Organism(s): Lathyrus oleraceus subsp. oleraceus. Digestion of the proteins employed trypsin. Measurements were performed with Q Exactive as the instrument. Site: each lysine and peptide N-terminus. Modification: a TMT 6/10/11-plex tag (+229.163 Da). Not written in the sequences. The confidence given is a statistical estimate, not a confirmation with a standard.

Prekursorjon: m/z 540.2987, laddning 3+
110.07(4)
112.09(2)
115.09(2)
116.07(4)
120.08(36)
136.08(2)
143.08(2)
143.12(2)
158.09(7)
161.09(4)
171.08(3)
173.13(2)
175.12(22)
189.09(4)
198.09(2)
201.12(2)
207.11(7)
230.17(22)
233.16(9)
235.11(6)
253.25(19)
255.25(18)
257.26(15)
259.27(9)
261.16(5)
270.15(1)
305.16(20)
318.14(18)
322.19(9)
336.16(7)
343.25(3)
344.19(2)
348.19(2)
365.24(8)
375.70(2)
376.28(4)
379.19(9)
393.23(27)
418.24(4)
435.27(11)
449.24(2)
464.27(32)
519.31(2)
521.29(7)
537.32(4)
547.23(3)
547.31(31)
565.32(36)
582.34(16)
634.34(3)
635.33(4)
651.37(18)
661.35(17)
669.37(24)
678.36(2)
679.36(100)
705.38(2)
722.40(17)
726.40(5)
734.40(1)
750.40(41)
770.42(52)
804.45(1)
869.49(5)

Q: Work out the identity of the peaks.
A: 175.12 -> y1 +R, 322.19 -> y2 +F, 435.27 -> y3 +I, 582.34 -> y4 +F, 669.37 -> y5 +S, 770.42 -> y6 +T, 869.49 -> y7 +V, 393.23 -> b1 +Y, 464.27 -> b2 +A, 565.32 -> b3 +T, 679.36 -> b4 +N, 750.40 -> b5 +A, 158.09 -> y1-NH3, 305.16 -> y2-NH3, 418.24 -> y3-NH3, 651.37 -> y5-H2O, 547.31 -> b3-H2O, 661.35 -> b4-H2O, 365.24 -> a1, 537.32 -> a3, 722.40 -> a5, 161.09 -> int. TS-CO, 171.08 -> int. TS-H2O, 173.13 -> int. VT-CO, 189.09 -> int. TS, 201.12 -> int. VT, 207.11 -> int. SF-CO, 233.16 -> int. FI-CO, 235.11 -> int. SF, 261.16 -> int. FI, 318.14 -> int. TSF-H2O, 336.16 -> int. TSF, 348.19 -> int. SFI, 449.24 -> int. TSFI, 112.09 -> immonium R-NH3, 120.08 -> immonium F, 136.08 -> immonium Y, 230.17 -> intact tag

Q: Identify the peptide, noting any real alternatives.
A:
1) YATNAVTSFIFR (very high)